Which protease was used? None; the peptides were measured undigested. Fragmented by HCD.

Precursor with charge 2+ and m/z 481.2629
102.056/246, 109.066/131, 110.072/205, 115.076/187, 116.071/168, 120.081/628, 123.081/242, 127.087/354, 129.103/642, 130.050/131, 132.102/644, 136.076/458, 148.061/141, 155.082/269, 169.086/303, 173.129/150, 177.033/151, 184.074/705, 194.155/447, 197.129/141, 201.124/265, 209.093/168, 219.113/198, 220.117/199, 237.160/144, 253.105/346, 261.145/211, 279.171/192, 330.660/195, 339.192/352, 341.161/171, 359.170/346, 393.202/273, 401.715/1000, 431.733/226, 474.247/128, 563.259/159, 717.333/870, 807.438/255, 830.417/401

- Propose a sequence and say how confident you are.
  {"GPYRQDLL": 0.95}

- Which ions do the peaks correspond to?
  b6 (717.333), y1 (132.102), Y immonium (136.076), b7 (830.417), a2 (127.087), b6²⁺ (359.170), b2 (155.082), y6 (807.438), int. YRQD (563.259), b4 (474.247)

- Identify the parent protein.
  Vinculin (Vcl, Q64727), residues 535 to 542.